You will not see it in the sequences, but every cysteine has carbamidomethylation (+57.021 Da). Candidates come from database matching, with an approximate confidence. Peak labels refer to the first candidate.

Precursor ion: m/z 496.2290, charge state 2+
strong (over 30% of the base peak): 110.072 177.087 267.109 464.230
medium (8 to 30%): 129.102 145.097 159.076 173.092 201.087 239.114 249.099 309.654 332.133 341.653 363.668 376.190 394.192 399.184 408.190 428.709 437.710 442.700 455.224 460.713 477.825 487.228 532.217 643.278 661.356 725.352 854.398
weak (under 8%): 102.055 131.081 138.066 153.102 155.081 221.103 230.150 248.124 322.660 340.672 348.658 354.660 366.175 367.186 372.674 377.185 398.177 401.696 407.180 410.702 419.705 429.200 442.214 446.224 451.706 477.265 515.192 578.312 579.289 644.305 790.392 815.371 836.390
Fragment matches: y2 +SA (177.087) | y3 +A (248.124) | y5 +KT (477.265) | y6 +T (578.312) | y7 +M[+15.9949] (725.352) | y8 +E (854.398) | b2 +HE (267.109) | b4 +M[+15.9949]T (515.192) | b6(2+) +KT (372.674) | b7 +A (815.371) | b7(2+) (408.190) | b8(2+) +S (451.706) | y2-H2O (159.076) | y7-CH4SO (661.356) | y7-NH3(2+) (354.660) | y8-CH4SO (790.392) | y8-H2O (836.390) | b2-H2O (249.099) | b5-CH4SO (579.289) | b6-H2O(2+) (363.668) | b7-H2O(2+) (399.184) | b8-H2O(2+) (442.700) | a2 (239.114) | parent-CH4SO(2+) (464.230) | parent-H2O(2+) (487.228) | int. TA-CO (145.097) | int. TA-H2O (155.081) | int. TA (173.092) | int. TK (230.150) | int. M[+15.9949]TK (377.185) | imm(E) (102.055) | imm(H) (110.072)
First choice: HEM[+15.9949]TKTASA
Posterior probability: 99%
Next best: none
Calculated monoisotopic mass: 990.4440 Da
Protein: Mitochondrial pyruvate carrier 1 (MPC1, Q9Y5U8)
Location: 101-109
Neutral mass: 990.443 Da

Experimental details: Organism of origin: Homo sapiens. Experimental condition: strain: HCT116; material: cells; extract: HLA class I bound peptides (immunoprecipitation); method: Q Exactive. Fragmentation was done with HCD.